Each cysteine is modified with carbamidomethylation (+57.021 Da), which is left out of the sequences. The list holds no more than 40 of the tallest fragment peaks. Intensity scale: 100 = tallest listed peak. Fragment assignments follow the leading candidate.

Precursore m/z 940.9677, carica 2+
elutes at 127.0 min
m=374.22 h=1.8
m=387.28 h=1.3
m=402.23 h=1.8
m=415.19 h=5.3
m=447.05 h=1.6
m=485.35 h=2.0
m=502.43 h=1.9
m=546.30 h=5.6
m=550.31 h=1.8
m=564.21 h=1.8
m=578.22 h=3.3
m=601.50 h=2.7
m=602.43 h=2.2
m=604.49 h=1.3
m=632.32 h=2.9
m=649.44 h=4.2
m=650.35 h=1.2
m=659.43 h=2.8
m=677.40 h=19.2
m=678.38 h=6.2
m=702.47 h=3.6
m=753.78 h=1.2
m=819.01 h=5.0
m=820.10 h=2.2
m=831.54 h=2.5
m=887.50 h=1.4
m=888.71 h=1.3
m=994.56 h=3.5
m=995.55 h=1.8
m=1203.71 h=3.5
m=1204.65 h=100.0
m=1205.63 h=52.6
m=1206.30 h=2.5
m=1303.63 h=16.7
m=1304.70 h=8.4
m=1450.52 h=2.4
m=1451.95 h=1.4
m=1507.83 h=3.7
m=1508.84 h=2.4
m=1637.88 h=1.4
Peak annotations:
mz,ion
415.19,y3 +MEK(+8)
702.47,y6 +STV
831.54,y7 +E
994.56,y8 +Y
1204.65,y10 +PI
1303.63,y11 +V
1507.83,y13 +GF
819.01,y14 2+ +E
374.22,b3 +MLE
578.22,b5 +GF
677.40,b6 +V
887.50,b8 +PI
659.43,b6-H2O
649.44,a6
678.38,b6 isotope
995.55,y8 isotope
1205.63,y10 isotope
1304.70,y11 isotope
1508.84,y13 isotope
Leading candidate: MLEGFVPIYESTVMEK(+8)
How sure: confident
Elemental formula: C79[13C]6H133N15[15N]2O26S2; Explained intensity: 85%; Bond coverage: 8 of 15; Observed mass: 1879.921 Da; Order not shown by the fragments: M1-L2, G4-F5, P7-I8, S11-V13, M14-K16

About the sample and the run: The sample analysed here came from Staphylococcus aureus subsp. aureus str. Newman. Digestion of the proteins employed trypsin. Spectra were acquired by CID fragmentation. Low-resolution MS/MS; allow 0.5 m/z on fragment masses.